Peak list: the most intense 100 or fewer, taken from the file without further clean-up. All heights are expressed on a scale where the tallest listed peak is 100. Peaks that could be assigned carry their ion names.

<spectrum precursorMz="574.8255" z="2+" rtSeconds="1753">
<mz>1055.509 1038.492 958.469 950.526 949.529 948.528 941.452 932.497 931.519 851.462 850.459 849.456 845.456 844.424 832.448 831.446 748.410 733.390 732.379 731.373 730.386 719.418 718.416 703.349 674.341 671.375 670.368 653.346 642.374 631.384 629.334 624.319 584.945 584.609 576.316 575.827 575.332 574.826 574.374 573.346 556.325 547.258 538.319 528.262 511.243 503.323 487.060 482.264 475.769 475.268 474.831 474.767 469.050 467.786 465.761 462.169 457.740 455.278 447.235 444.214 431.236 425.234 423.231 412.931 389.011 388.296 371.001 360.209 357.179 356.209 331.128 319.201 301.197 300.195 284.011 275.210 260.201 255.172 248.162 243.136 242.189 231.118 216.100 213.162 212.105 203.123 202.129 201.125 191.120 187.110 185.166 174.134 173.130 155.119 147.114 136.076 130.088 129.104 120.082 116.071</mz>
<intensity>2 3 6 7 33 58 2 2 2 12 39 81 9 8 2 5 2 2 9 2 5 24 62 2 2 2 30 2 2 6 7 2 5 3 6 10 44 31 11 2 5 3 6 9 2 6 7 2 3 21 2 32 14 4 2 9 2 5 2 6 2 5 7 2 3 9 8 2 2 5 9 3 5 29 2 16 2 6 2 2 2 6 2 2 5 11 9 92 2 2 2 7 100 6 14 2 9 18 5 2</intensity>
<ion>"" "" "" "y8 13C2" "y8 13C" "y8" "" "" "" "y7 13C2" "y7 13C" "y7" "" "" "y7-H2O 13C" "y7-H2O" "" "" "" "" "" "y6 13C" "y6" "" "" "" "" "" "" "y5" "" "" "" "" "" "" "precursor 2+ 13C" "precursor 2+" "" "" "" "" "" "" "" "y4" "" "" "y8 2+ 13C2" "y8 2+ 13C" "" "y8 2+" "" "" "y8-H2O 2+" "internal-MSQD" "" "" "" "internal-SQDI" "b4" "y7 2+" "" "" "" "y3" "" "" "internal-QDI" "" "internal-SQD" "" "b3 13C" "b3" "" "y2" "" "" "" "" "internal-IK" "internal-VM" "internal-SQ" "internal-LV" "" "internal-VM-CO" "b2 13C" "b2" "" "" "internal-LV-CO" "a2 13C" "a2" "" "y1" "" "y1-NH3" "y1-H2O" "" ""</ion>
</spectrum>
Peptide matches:
1. SLVMSQDIKK: 99%
Modifications: none
Chemical formula: C49H89N13O16S
Calculated monoisotopic mass: 1147.6271 Da
Precursor mass error: +8.1 ppm
Explained intensity: 76%
Backbone bonds with an ion: 8 of 9
Protein match: ATP-binding cassette sub-family B member 5 (ABCB5, Q2M3G0)
Species: Homo sapiens
Residues the ladder does not order: S1-L2

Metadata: Sampled organism(s): Homo sapiens. The technique used to fragment the peptides was HCD.